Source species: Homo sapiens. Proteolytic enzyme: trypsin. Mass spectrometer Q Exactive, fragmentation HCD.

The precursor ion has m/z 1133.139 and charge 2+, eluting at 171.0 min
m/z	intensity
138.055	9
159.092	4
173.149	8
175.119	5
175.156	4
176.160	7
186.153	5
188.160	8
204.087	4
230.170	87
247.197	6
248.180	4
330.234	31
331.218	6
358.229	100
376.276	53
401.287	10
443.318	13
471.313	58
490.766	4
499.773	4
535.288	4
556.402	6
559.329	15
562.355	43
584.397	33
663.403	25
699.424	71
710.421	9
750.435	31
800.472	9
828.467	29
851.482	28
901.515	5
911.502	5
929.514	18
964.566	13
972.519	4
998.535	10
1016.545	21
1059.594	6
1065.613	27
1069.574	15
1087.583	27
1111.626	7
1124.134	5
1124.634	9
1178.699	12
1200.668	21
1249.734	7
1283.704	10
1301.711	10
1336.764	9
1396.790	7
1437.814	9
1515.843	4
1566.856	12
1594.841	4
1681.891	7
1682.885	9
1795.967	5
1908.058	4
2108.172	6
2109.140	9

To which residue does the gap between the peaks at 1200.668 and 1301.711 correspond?
The step is 101.043; threonine (T) has residue mass 101.048 and matches it.

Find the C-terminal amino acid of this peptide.
Lysine (K)

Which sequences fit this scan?
(+229.16)-QLLDETSAITLTSTWK(+229.16)
Estimated confidence: near certain

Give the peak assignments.
159.092 imm W | 230.170 tag ion | 330.234 a1 | 358.229 b1 | 376.276 y1 | 443.318 a2 | 471.313 b2 | 556.402 a3 | 562.355 y2 | 584.397 b3 | 663.403 y3 | 699.424 b4 | 750.435 y4 | 800.472 a5 | 828.467 b5 | 851.482 y5 | 901.515 a6 | 911.502 b6-H2O | 929.514 b6 | 964.566 y6 | 998.535 b7-H2O | 1016.545 b7 | 1059.594 a8 | 1065.613 y7 | 1069.574 b8-H2O | 1087.583 b8 | 1124.134 precursor-H2O 2+ | 1124.634 precursor-NH3 2+ | 1178.699 y8 | 1200.668 b9 | 1249.734 y9 | 1283.704 b10-H2O | 1301.711 b10 | 1336.764 y10 | 1396.790 b11-H2O | 1437.814 y11 | 1515.843 b12 | 1566.856 y12 | 1681.891 y13 | 1682.885 y13 13C | 1908.058 y15